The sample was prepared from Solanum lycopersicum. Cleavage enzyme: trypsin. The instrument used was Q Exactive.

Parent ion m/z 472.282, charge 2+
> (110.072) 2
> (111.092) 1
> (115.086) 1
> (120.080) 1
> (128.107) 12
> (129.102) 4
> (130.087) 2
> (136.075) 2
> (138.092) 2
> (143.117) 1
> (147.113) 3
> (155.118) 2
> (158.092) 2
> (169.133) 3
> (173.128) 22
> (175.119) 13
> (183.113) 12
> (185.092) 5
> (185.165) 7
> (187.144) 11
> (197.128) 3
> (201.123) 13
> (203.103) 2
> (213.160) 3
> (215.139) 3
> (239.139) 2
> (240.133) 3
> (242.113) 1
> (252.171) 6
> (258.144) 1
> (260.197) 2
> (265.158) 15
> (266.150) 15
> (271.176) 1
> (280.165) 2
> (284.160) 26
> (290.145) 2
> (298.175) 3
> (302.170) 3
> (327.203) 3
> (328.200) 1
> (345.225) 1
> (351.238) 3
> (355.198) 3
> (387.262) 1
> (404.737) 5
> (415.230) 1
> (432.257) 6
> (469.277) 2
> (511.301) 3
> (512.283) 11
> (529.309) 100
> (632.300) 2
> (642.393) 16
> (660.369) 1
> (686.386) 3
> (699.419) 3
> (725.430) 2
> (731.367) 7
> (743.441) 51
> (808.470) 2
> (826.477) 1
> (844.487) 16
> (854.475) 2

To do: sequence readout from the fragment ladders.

The precursor's neutral mass is 942.549 Da, given m/z 472.282 and charge 2+.

y series, C-terminal residue first, counted from water plus a proton (19.018):
y1 175.119: +156.101 = R
y3 345.225: +170.106 = a gap that could be A + V, or G + L/I
y4 432.257: +87.032 = S
y5 529.309: +97.052 = P
y6 642.393: +113.084 = L/I
y7 743.441: +101.048 = T
y8 844.487: +101.046 = T
Gap from the last y ion to MH+: 99.07 = V

Reading the b ions from the N-terminus, with a proton (1.007) as the start:
b2 201.123: +200.116 = a gap that could be L/I + S, or T + V
b3 302.170: +101.047 = T

The steps fix VTTLPS<gap 170.106>R, where a mass stands for residues that they leave open. L stands for leucine or isoleucine, which have the same mass.

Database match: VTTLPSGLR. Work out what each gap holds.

170.106 = GL (calculated 170.106)
The whole peptide comes to 942.550 Da, against 942.549 measured.

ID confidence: 0.99
Explained peaks:
175.119	y(1)
345.225	y(3)
432.257	y(4)
529.309	y(5)
265.158	y(5) 2+
642.393	y(6)
743.441	y(7)
844.487	y(8)
201.123	b(2)
302.170	b(3)
158.092	y(1)-NH3
271.176	y(2)-NH3
328.200	y(3)-NH3
415.230	y(4)-NH3
511.301	y(5)-H2O
512.283	y(5)-NH3
725.430	y(7)-H2O
826.477	y(8)-H2O
183.113	b(2)-H2O
284.160	b(3)-H2O
173.128	a(2)
185.092	internal PS
187.144	internal TL-CO
197.128	internal TL-H2O
203.103	internal TT
215.139	internal TL
240.133	internal SGL-H2O
242.113	internal PSG
258.144	internal SGL
280.165	internal LPS-H2O
298.175	internal LPS
355.198	internal LPSG